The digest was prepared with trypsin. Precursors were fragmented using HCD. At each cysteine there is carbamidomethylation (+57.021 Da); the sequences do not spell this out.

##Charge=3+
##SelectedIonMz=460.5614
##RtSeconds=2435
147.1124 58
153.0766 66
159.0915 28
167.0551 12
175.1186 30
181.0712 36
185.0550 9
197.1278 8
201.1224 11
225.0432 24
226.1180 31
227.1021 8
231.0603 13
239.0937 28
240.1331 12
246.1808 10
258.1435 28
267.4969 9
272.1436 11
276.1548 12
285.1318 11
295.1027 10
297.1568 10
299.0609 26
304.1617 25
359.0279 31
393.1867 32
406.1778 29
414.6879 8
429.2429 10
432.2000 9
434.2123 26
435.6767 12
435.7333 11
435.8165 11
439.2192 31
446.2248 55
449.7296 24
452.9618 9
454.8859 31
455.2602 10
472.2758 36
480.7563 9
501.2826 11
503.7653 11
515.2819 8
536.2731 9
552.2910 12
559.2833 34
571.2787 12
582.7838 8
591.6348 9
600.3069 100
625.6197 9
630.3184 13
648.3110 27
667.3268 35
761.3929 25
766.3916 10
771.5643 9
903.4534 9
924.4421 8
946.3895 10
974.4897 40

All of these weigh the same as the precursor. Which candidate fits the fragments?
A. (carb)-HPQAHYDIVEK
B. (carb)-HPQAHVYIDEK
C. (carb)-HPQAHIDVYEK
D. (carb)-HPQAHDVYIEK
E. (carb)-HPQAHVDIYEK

Pick E, (carb)-HPQAHVDIYEK. Matched b and y fragment ions: 8 for A, 9 for B, 9 for C, 9 for D and 11 for E.

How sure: almost certain, 99%
Annotation:
| m/z | ion |
|---|---|
| 147.1124 | y1 |
| 276.1548 | y2 |
| 439.2192 | y3 |
| 667.3268 | y5 |
| 766.3916 | y6 |
| 903.4534 | y7 |
| 974.4897 | y8 |
| 600.3069 | y10++ |
| 181.0712 | b1 |
| 406.1778 | b3 |
| 414.6879 | b7++ |
| 258.1435 | y2-H2O |
| 153.0766 | a1 |
| 454.8859 | p-NH3+++ |
| 297.1568 | PQA internal |
| 434.2123 | PQAH internal |
| 648.3110 | PQAHVD internal |